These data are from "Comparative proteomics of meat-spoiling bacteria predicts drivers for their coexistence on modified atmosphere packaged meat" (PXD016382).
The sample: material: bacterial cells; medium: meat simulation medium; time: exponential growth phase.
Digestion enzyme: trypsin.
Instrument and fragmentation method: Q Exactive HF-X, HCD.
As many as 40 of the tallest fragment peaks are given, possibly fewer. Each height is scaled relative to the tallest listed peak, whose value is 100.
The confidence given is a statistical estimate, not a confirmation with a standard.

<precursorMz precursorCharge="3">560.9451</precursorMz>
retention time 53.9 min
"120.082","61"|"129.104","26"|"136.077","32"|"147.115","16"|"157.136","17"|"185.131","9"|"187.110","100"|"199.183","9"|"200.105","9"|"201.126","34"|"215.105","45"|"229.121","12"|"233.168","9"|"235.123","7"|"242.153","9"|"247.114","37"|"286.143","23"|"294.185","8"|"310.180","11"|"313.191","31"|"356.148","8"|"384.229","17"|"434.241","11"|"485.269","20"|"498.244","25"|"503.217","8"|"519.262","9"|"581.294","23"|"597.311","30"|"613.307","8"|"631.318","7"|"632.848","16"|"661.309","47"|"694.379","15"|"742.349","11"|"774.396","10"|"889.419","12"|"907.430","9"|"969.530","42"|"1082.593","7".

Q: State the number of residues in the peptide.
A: The peptide is 13 residues long.

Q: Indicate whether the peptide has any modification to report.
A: Affirmative: oxidation on M11.

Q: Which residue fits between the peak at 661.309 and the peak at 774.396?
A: Delta = 113.087; match: leucine or isoleucine (L/I) (residue mass 113.084).

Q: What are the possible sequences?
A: {"EFKPEEFIYGM(ox)FK": "confident"}

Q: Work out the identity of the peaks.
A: imm F (120.082) | y1-H2O (129.104) | imm Y (136.077) | y1 (147.115) | y2 (294.185) | PEE internal (356.148) | y4-CH4SO (434.241) | y4 (498.244) | PEEF internal (503.217) | y5-CH4SO (597.311) | b5-H2O (613.307) | b5 (631.318) | y5 (661.309) | b6-H2O (742.349) | y6 (774.396) | b7-H2O (889.419) | b7 (907.430)

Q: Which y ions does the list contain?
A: y1, y2, y4, y5 and y6.

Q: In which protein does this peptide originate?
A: Signal recognition particle receptor FtsY (ftsY, A0AB35FYC7, Leuconostoc gelidum), residues 372 to 384 (not unique: other genes encoding it, 1).